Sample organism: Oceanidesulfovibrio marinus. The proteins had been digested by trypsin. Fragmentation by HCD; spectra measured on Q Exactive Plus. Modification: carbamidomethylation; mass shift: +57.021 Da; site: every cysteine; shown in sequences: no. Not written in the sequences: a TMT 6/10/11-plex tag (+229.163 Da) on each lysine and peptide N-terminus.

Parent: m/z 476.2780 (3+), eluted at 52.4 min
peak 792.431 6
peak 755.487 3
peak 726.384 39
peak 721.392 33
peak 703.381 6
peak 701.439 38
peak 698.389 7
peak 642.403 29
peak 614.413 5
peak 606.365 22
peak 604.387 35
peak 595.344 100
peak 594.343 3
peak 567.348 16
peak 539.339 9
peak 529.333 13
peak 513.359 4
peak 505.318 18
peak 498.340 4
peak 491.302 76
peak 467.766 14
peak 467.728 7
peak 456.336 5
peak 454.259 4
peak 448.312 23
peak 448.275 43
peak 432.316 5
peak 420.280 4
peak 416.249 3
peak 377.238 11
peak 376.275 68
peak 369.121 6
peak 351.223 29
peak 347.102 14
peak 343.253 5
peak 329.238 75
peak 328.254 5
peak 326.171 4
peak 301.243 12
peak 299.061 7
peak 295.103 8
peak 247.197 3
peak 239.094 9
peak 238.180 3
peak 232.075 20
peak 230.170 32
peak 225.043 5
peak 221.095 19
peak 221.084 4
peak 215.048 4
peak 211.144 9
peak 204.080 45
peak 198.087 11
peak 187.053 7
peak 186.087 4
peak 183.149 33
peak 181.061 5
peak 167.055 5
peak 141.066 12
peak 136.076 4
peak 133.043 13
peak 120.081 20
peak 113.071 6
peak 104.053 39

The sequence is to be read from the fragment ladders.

In neutral form, the 3+ precursor at m/z 476.2780 has a mass of 1425.812 Da.

Starting from water plus a proton (19.018), the y series reads from the C-terminus:
y1 376.275: +357.257 = K(+229.16)
y2 491.302: +115.027 = D
y3 604.387: +113.085 = L/I
y4 701.439: +97.052 = P
Remaining mass between the last y ion and MH+: 725.38 = residues left unassigned

Stepping through the b ions from the N-terminus, beginning from a proton (1.007):
b1 377.238: +376.231 = F with the terminal +229.16
b2 448.275: +71.037 = A
b3 595.344: +147.069 = F
b4 726.384: +131.040 = M

The peptide assignment is FAFMPLDK, for which the calculated mass is 1425.810 Da. The mass differences alone cannot distinguish L from I.

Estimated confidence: almost certain, 99%
Peaks accounted for:
ion	m/z
immonium M	104.053
immonium F	120.081
internal-PL-CO	183.149
internal-PL	211.144
intact tag	230.170
internal-PLD	326.171
y4++	351.223
y1+	376.275
b1+	377.238
a2+	420.280
b2+	448.275
y2+	491.302
a3+	567.348
b3+	595.344
y3+	604.387
a4+	698.389
y4+	701.439
b4+	726.384